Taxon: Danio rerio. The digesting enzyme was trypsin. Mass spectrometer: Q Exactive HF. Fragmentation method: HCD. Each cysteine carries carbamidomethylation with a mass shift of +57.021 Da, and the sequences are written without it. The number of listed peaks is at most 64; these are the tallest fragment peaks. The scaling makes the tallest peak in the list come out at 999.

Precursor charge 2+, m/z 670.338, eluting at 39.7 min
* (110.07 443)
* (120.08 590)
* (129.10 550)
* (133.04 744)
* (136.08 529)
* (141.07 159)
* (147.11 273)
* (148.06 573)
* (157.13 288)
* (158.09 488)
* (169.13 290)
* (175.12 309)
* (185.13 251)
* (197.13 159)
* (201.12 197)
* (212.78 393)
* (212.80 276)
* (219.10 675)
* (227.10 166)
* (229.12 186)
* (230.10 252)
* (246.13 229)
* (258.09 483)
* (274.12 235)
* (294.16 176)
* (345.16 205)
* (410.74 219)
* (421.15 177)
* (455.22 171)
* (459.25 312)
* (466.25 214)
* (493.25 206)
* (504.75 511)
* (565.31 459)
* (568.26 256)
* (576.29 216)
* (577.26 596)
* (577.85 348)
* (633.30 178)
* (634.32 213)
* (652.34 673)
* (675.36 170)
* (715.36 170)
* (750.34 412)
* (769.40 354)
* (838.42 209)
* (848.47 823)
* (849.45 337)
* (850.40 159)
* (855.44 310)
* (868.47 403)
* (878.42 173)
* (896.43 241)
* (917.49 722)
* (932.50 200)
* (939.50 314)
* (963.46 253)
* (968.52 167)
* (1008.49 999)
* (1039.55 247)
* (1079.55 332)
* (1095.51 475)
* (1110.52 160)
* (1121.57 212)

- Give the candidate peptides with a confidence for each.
  - INTHVSPVCLAE (firm, 99%)

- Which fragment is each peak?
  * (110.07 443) imm H
* (120.08 590) none
* (129.10 550) none
* (133.04 744) imm C(cam)
* (136.08 529) none
* (141.07 159) none
* (147.11 273) none
* (148.06 573) y1
* (157.13 288) none
* (158.09 488) none
* (169.13 290) none
* (175.12 309) none
* (185.13 251) none
* (197.13 159) none
* (201.12 197) none
* (212.78 393) none
* (212.80 276) none
* (219.10 675) y2
* (227.10 166) none
* (229.12 186) none
* (230.10 252) none
* (246.13 229) none
* (258.09 483) none
* (274.12 235) none
* (294.16 176) none
* (345.16 205) int. CLA
* (410.74 219) none
* (421.15 177) none
* (455.22 171) none
* (459.25 312) none
* (466.25 214) b4
* (493.25 206) none
* (504.75 511) b9^2
* (565.31 459) b5
* (568.26 256) none
* (576.29 216) none
* (577.26 596) none
* (577.85 348) none
* (633.30 178) none
* (634.32 213) none
* (652.34 673) b6
* (675.36 170) none
* (715.36 170) none
* (750.34 412) none
* (769.40 354) none
* (838.42 209) none
* (848.47 823) b8
* (849.45 337) none
* (850.40 159) none
* (855.44 310) none
* (868.47 403) none
* (878.42 173) none
* (896.43 241) none
* (917.49 722) none
* (932.50 200) none
* (939.50 314) none
* (963.46 253) none
* (968.52 167) none
* (1008.49 999) b9
* (1039.55 247) none
* (1079.55 332) none
* (1095.51 475) none
* (1110.52 160) none
* (1121.57 212) b10